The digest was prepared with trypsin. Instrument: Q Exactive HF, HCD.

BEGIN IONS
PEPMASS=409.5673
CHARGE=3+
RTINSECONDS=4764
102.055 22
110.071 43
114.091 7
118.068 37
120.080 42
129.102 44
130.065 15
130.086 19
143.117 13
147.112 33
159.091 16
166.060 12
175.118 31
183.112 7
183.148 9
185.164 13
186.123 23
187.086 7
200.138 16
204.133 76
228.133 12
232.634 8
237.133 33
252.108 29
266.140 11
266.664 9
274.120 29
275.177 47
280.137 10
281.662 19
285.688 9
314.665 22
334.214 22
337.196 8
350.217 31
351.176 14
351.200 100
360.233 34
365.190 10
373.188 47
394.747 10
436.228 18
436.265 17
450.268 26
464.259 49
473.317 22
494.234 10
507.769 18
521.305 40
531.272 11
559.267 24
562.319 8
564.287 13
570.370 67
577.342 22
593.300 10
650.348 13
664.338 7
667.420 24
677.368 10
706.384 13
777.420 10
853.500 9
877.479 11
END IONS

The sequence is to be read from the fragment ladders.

Precursor m/z 409.5673 at 3+ works out to 1225.680 Da neutral mass.

y fragments, read from the C-terminus, starting with one water and one proton (19.018):
y1 147.112: +128.094 = K
y2 204.133: +57.021 = G
y3 351.200: +147.067 = F
y4 450.268: +99.068 = V
y5 521.305: +71.037 = A
y6 650.348: +129.043 = E
y8 877.479: +227.131 = a mass that would fit A + R, or L/I + N, or Q + V
What is left from the last y ion to MH+: 349.21 = unidentified residues

b-ion series, N-terminus onward, starting at 1.007 (a proton):
b? 350.217: +349.210 = unidentified residues
b? 464.259: +114.042 = N
b? 577.342: +113.083 = L/I
b? 706.384: +129.042 = E
b? 777.420: +71.036 = A

That gives [gap 349.210]NLEAVFGK; these steps do not settle the rest. L = Leu or Ile.

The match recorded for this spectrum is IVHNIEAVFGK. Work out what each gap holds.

349.210: IVH, 349.211 by calculation
Peptide mass: 1225.682 Da (calculated).

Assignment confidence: confident, 99%
Peak identities:
y3 351.200
y2 204.133
b4 464.259
y1-H2O 129.102
H immonium 110.071
F immonium 120.080
y5 521.305
y1 147.112
b3 350.217
y4 450.268
y2-H2O 186.123
b5 577.342
E immonium 102.055
y1-NH3 130.086
y9^2 507.769
a4 436.265
int(VHN) 351.176
b6 706.384
a2 185.164
y6 650.348
y8 877.479
int(HNI) 365.190
int(HNIE) 494.234
b7 777.420
b4^2 232.634